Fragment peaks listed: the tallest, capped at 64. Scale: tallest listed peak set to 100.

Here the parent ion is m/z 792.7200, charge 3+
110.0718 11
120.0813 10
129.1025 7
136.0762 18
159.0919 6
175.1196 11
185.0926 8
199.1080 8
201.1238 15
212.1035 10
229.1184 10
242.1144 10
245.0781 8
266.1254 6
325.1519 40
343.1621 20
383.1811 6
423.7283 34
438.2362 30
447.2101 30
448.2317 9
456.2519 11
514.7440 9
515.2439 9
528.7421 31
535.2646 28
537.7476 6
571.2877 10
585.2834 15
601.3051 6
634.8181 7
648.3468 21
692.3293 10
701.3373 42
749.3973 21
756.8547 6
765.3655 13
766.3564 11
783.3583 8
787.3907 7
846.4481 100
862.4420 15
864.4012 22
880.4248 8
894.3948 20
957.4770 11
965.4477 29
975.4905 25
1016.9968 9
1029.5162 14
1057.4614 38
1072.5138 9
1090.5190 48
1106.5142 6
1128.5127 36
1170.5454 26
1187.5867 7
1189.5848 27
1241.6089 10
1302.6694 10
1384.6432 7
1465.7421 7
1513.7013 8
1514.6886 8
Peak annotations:
mz,ion
110.0718,imm(H)
136.0762,imm(Y)
159.0919,imm(W)
175.1196,y_1
199.1080,int(PT)
201.1238,int(SI)
245.0781,int(DE)
266.1254,int(HQ)
383.1811,b_7-H2O^2
423.7283,y_7^2
447.2101,b_8-H2O^2
448.2317,y_3
528.7421,b_9-H2O^2
535.2646,y_4
537.7476,b_9^2
585.2834,b_10-H2O^2
634.8181,b_11-H2O^2
648.3468,y_5
692.3293,b_12-H2O^2
701.3373,b_12^2
749.3973,y_6
756.8547,b_13-H2O^2
783.3583,b_7
846.4481,y_7
894.3948,b_8-NH3
957.4770,y_8-H2O
975.4905,y_8
1057.4614,b_9-NH3
1072.5138,y_9-H2O
1090.5190,y_9
1170.5454,b_10-NH3
1189.5848,y_10
1302.6694,y_11
1384.6432,b_12-NH3
1465.7421,y_12
Interpretation: QSETSIHQYLVDEPTLSWSR
Confidence in the match: 99%
Theoretical neutral mass: 2375.1394 Da
Mass error: -0.5 ppm
Organism: Homo sapiens
Measured neutral mass: 2375.138 Da

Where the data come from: Source organism: Homo sapiens. Proteolysis was carried out with trypsin. Acquired with HCD fragmentation.